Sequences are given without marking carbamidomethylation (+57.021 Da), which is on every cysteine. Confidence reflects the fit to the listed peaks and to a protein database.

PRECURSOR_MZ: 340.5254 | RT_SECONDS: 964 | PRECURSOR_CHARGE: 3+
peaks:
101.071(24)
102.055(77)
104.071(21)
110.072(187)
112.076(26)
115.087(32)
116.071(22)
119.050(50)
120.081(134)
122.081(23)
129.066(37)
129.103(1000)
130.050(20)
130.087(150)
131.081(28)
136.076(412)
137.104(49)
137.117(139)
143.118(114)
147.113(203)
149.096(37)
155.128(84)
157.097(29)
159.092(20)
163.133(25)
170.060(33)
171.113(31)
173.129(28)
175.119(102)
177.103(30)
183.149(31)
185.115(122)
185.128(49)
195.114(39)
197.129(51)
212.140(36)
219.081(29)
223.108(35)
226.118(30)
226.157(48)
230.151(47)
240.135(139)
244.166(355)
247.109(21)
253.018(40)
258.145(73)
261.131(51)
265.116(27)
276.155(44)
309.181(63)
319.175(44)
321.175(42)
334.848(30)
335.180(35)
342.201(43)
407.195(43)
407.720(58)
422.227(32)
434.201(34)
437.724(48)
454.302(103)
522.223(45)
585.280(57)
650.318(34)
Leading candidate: KQIKDMEK
Assignment confidence: confident
Calculated mass: 1018.5481 Da
Protein: EF-hand domain-containing protein D2 (EFHD2, Q96C19)
Residues: 92-99
Measured neutral mass: 1018.554 Da
What each peak is: 101.071 [immonium Q] | 102.055 [immonium E] | 120.081 [b2-H2O 2+] | 129.103 [y1-H2O] | 130.087 [y1-NH3] | 147.113 [y1] | 240.135 [b2-NH3] | 258.145 [y2-H2O] | 276.155 [y2] | 334.848 [p-NH3 3+] | 335.180 [p-NH3 3+ isotope] | 407.195 [y3] | 437.724 [y7-NH3 2+] | 522.223 [y4] | 650.318 [y5]

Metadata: The sample was prepared from Homo sapiens. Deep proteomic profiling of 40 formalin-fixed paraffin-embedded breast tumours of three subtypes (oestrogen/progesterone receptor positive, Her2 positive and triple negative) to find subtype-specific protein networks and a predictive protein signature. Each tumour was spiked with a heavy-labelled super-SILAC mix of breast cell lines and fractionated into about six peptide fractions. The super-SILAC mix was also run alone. Conditions of this sample: material: breast tumour tissue (FFPE) spiked with super-SILAC mix. Peptides were produced with trypsin as the protease. Fragmentation mode: HCD.